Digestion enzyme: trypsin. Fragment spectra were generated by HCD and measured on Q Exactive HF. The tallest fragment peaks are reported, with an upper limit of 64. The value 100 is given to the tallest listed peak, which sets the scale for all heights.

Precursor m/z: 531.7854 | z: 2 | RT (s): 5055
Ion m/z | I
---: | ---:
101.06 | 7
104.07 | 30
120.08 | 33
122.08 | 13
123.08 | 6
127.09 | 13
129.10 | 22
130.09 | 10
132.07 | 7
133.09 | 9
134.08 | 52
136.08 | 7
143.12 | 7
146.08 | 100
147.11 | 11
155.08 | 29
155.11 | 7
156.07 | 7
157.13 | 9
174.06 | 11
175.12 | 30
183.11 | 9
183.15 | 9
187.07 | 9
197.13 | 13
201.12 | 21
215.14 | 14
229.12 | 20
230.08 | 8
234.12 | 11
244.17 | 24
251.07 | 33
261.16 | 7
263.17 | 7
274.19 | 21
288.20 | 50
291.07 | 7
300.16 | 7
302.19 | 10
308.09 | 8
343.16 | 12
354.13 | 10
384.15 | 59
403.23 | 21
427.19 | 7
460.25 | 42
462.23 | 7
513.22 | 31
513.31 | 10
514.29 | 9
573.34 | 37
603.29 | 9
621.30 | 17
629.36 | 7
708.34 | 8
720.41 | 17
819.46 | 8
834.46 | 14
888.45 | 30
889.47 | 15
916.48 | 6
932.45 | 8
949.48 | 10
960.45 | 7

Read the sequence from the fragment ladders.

The uncharged mass of the precursor at m/z 531.7854 (2+) is 1061.556 Da.

y ions, from the C-terminus, starting at water plus a proton (19.018):
y1 175.12: +156.10 = R
y2 274.19: +99.07 = V
y3 403.23: +129.04 = E
y4 460.25: +57.02 = G
y5 573.34: +113.09 = L/I
y6 720.41: +147.07 = F
y7 834.46: +114.05 = N
y8 949.48: +115.02 = D
Delta mass, final y ion to intact peptide (MH+): 113.08 = L/I

With a proton (1.007) as the starting point, the b ladder from the N-terminus reads:
b2 229.12: +228.11 = a mass that would fit D + L/I, or E + V, or M + P
b3 343.16: +114.04 = N
b(n) 888.45: +545.29 = a gap, not read here
Step from the last b ion to MH+ less water: 156.10 = R

We match the spectrum to LDNFLGEVR, calculated mass 1061.551 Da. These steps cannot tell L from I.

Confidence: 90%
Peak identities: y1 (175.12), y2 (274.19), y3 (403.23), y4 (460.25), y5 (573.34), y6 (720.41), y7 (834.46), y8 (949.48), b2 (229.12), b3 (343.16), b8 (888.45), y8-NH3 (932.45), a2 (201.12), int. LGE (300.16), immonium F (120.08)